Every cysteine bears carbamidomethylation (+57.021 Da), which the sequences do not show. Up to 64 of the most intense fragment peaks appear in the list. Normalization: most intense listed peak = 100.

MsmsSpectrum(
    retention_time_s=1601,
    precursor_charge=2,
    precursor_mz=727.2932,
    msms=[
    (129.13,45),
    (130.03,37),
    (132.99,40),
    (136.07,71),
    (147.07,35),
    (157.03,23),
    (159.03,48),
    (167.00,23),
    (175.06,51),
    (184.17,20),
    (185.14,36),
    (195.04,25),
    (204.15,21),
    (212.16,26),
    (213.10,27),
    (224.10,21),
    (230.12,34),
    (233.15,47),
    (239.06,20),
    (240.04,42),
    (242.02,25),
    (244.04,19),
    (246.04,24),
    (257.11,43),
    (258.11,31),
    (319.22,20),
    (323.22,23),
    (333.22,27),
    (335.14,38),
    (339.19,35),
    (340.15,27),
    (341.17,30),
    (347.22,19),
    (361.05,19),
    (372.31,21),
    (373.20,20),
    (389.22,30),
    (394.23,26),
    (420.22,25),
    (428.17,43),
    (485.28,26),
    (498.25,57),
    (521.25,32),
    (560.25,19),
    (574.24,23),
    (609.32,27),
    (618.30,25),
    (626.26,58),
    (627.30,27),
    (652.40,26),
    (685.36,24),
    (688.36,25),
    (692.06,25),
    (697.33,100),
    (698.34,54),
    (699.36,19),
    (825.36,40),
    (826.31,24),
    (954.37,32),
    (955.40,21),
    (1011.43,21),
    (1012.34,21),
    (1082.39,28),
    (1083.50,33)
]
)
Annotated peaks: 147.07 [y1], 333.22 [y2], 420.22 [y3], 521.25 [y4], 652.40 [y5], 1011.43 [y8], 1082.39 [y9], 212.16 [b2], 372.31 [b3], 129.13 [y1-H2O], 195.04 [b2-NH3], 184.17 [a2], 159.03 [imm W]
Plausible peptides:
#1 NPCAEDDMTSWK (90%)
PTMs: only the fixed ones
Theoretical neutral mass: 1452.5650 Da
Error: +4.7 ppm
Explained intensity: 19%
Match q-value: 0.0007

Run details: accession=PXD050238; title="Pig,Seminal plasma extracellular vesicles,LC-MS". The sample originates from Sus scrofa domesticus. Sample details: strain: Yorkshire; material: seminal plasma extracellular vesicles; extract: ultracentrifugation-isolated vesicles, urea lysis, FASP trypsin digest. Protein digestion was performed with trypsin. Instrument: Orbitrap Fusion (fragmentation by HCD). Expect fragment mass errors of up to 0.5 m/z.